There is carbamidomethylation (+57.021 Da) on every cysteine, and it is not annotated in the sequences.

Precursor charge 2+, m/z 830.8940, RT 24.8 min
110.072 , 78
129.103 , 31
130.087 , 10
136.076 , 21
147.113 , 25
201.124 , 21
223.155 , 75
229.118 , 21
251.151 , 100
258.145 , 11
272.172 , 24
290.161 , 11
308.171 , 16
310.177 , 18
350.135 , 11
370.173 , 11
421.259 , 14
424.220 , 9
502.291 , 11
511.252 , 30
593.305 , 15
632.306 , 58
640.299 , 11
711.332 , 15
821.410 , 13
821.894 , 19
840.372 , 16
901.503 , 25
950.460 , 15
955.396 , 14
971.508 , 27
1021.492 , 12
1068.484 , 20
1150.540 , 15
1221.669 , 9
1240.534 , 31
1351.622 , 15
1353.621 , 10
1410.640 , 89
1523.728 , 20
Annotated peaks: 147.113 [y1] | 310.177 [y2] | 424.220 [y3] | 511.252 [y4] | 640.299 [y5] | 711.332 [y6] | 840.372 [y7] | 955.396 [y8] | 1068.484 [y9] | 1240.534 [y11] | 1353.621 [y12] | 1410.640 [y13] | 1523.728 [y14] | 251.151 [b2] | 308.171 [b3] | 421.259 [b4] | 593.305 [b6] | 821.410 [b8] | 950.460 [b9] | 1021.492 [b10] | 1150.540 [b11] | 1351.622 [b13] | 129.103 [y1-H2O] | 130.087 [y1-NH3] | 290.161 [b3-H2O] | 223.155 [a2] | 821.894 [precursor-H2O^2+] | 201.124 [internal DL-CO] | 229.118 [internal DL] | 110.072 [Imm-H] | 136.076 [Imm-Y]
Likeliest peptide: HLGLGDLDEAESNYK (prob. 99%)
Mods: none | Share of listed intensity explained: 81% | Bond coverage: 13 of 14 | Observed mass: 1659.773 Da | Cleavage: one end was not made by the enzyme | Stretches of unproven order: G5-D6

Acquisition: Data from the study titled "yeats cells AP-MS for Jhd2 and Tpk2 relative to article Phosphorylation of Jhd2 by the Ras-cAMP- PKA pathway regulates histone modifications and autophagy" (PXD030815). In terms of species, the sample is from Saccharomyces cerevisiae. The sample: material: affinity-purified protein complexes from cell lysate; medium: YPD rich medium; time: grown to OD600 1.0; extract: anti-FLAG or IgG bead affinity purification, on-bead trypsin digest. The proteins had been digested by trypsin. Tandem mass spectra were obtained on Q Exactive HF by means of HCD fragmentation.